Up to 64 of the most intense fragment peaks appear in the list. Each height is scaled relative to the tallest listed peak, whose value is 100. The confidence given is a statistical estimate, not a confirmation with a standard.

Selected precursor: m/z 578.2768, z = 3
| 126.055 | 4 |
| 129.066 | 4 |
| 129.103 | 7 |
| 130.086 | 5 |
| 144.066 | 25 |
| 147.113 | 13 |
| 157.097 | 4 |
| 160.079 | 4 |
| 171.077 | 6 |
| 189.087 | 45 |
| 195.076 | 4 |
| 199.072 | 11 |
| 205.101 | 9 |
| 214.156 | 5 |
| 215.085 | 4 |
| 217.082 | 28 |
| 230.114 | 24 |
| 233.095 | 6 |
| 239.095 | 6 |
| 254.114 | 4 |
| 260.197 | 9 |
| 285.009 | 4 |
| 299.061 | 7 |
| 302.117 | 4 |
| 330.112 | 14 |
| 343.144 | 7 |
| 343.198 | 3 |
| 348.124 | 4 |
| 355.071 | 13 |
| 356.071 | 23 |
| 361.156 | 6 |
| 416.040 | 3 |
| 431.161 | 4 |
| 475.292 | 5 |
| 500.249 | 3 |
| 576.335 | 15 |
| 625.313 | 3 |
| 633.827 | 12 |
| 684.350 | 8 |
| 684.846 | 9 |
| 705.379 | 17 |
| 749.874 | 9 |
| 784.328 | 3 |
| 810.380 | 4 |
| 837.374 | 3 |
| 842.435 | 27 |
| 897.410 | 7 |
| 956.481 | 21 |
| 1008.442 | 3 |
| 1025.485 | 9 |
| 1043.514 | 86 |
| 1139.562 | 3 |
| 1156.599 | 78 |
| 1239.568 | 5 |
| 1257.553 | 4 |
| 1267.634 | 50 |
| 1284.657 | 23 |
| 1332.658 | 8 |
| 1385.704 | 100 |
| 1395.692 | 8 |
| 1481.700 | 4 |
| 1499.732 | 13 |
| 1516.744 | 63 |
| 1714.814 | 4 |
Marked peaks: 129.103 y1-H2O, 130.086 y1-NH3, 147.113 y1, 189.087 a2, 199.072 b2-H2O, 205.101 TM-CO internal, 215.085 TM-H2O internal, 217.082 b2, 230.114 TQ internal, 233.095 TM internal, 260.197 y2, 330.112 b3-H2O, 343.144 MTQ-H2O internal, 343.198 TQI internal, 348.124 b3, 361.156 MTQ internal, 431.161 b4-H2O, 475.292 y4, 576.335 y5, 633.827 y11-H2O++, 684.350 y12-H2O++, 684.846 y12-NH3++, 705.379 y6, 749.874 y13-H2O++, 842.435 y7, 956.481 y8, 1043.514 y9, 1139.562 y10-NH3, 1156.599 y10, 1267.634 y11-NH3, 1284.657 y11, 1385.704 y12, 1499.732 y13-NH3, 1516.744 y13
Best match: DTMTQISNHETSQLK
Estimated confidence: 99%
PTMs: none | Formula: C70H117N21O28S | Calculated monoisotopic mass: 1731.8098 Da | Explained intensity: 80% | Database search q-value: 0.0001 | Protein: Probable E3 ubiquitin-protein ligase HERC4 isoform X1 (LOC113500446, A0A7E5W999) | Location: 738-752

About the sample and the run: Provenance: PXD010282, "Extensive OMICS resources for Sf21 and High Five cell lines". The study covers Spodoptera frugiperda and Trichoplusia ni. Experimental condition: strain: High Five; material: cells; extract: tryptic peptides, high pH reversed-phase prefractionated; method: MaxQuant Andromeda peak list, HCD FTMS. Proteins were proteolysed with trypsin. These are deconvoluted peaks, so an ion of higher charge, the precursor included, can appear at its 1+ m/z.